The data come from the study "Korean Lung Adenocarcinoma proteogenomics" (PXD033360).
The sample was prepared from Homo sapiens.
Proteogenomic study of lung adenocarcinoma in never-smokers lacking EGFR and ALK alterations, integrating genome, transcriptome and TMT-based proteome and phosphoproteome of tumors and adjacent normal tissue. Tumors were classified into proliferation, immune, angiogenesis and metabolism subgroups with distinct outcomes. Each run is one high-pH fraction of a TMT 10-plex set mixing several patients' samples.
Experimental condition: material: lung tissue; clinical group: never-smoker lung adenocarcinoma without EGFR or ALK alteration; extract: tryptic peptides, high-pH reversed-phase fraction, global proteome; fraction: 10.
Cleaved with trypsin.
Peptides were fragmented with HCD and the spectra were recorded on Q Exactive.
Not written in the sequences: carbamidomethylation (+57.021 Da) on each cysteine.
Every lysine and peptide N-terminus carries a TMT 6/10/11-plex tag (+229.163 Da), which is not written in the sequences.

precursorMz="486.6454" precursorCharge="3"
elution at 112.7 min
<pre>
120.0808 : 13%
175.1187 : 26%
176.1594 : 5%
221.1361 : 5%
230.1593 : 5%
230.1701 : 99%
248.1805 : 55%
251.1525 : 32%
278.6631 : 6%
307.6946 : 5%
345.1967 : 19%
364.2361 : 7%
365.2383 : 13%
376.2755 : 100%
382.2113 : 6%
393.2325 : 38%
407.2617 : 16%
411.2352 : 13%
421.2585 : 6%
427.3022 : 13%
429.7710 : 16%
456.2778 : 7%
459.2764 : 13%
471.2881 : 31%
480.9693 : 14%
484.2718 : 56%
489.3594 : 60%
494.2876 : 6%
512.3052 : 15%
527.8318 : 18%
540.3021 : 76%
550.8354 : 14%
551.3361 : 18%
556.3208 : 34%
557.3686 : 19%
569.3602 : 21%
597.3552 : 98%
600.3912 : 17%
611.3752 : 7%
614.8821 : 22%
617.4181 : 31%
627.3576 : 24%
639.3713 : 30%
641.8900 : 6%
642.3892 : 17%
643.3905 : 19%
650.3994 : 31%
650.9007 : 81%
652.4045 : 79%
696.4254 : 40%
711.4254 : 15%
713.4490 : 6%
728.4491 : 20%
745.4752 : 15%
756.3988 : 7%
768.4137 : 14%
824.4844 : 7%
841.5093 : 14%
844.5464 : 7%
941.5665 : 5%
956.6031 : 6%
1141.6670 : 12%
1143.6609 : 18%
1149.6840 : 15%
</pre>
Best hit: DRLVQQLK
Match confidence: 99%
Calculated mass: 1456.9131 Da
Error: +0.8 ppm
Bond coverage: 7 of 7
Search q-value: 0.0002
From protein: ELKS/Rab6-interacting/CAST family member 1 (ERC1, Q8IUD2)
Residues: 966-973
Neutral mass: 1456.914 Da
Order taken from the database: none
Annotation:
376.2755 → y1
230.1701 → tag ion
597.3552 → b3-NH3
489.3594 → y2
484.2718 → b2-NH3
696.4254 → b4-NH3
251.1525 → b2^2+
617.4181 → y3
728.4491 → y4-NH3
557.3686 → y7^2+
345.1967 → b1
600.3912 → y3-NH3
745.4752 → y4
841.5093 → b5
480.9693 → p-NH3^3+
844.5464 → y5
824.4844 → b5-NH3
713.4490 → b4
421.2585 → b5^2+
307.6946 → b3^2+